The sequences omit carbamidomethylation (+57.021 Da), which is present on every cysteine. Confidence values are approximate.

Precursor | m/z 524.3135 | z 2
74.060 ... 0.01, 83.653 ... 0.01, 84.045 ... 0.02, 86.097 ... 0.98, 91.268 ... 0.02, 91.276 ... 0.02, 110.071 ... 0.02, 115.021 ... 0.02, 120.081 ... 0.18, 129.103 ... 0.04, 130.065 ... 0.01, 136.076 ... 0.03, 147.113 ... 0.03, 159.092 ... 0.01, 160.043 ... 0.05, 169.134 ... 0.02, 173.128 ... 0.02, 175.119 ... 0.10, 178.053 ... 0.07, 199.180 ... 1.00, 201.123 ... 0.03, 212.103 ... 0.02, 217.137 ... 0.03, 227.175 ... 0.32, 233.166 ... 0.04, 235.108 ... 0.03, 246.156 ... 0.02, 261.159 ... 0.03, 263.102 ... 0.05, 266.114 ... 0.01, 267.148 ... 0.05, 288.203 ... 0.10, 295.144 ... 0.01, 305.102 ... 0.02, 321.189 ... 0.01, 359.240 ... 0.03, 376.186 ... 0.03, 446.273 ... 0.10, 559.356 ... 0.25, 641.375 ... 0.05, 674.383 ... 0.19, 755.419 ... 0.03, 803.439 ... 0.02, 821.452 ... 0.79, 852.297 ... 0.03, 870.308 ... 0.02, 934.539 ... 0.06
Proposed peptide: IIFDLSLAR (prob. 99%)
Calculated monoisotopic mass: 1046.6124 Da
Precursor mass error: +0.0 ppm
Share of listed intensity explained: 85%
Protein match: histidine--tRNA ligase (PSYICH_LOCUS8868, A0A9P0CZA0)
Protein positions: 350-358
Neutral mass: 1046.612 Da
Stretches of unproven order: none
Marked peaks:
199.180	a_2
86.097	immonium L/I
821.452	y_7
227.175	b_2
559.356	y_5
674.383	y_6
120.081	immonium F
446.273	y_4
175.119	y_1
934.539	y_8
263.102	int FD
233.166	int IF-CO
376.186	int IFD
261.159	int IF
359.240	y_3
235.108	int FD-CO
201.123	int LS
803.439	y_7-H2O
173.128	int LS-CO
246.156	y_2

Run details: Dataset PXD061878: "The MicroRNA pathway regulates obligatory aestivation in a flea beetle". Derived from Psylliodes chrysocephalus. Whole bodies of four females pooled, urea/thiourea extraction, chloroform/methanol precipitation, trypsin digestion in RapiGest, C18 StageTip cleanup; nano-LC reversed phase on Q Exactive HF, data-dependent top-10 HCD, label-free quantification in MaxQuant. Recorded for this sample: material: whole body, adult females (pool of 4). Digestion: trypsin. The technique used to fragment the peptides was HCD.